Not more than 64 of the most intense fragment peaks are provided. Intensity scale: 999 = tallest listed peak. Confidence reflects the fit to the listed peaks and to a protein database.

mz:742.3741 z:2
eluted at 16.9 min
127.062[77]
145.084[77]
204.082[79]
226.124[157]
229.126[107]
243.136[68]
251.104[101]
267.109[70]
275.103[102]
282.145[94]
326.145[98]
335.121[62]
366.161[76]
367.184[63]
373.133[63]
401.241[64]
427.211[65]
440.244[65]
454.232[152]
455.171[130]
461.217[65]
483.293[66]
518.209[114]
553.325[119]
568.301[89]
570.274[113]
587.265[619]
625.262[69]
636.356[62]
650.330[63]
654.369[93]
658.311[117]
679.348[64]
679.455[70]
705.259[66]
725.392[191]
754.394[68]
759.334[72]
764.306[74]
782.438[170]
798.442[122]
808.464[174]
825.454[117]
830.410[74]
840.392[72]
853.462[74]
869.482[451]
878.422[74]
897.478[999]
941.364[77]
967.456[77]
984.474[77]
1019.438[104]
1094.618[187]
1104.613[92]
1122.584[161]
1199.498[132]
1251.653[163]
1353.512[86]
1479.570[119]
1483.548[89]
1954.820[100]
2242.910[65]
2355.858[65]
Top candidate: DRAPLTATAPQLDD
How sure: 90%
Calculated mass: 1482.7314 Da
Precursor mass error: +1.5 ppm
Bond coverage: 4 of 13
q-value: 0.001
Protein: Marginal zone B- and B1-cell-specific protein (MZB1, Q8WU39)
Location: 23-36
Species: Homo sapiens
Precursor neutral mass: 1482.734 Da
Order not shown by the fragments: D1-A7, P10-Q11, L12-D14
Matched peaks: 587.265 y5+, 658.311 y6+, 725.392 b7+, 897.478 b9+, 1122.584 b11+, 326.145 b3-NH3+, 636.356 b6-H2O+, 440.244 b9-H2O++, 869.482 a9+, 454.232 internal PQLD

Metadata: Species: Homo sapiens. The sample: run type: fraction series; strain: IHW09052; material: HLA-homozygous B lymphoblastoid cells; medium: RPMI with 15% fetal bovine serum and sodium pyruvate; extract: HLA-DQ-bound peptides (SPVL3 antibody affinity eluate); fraction: RP-HPLC fraction 19. Digestion: none; peptides measured without protease treatment. Spectra were acquired on TripleTOF 5600.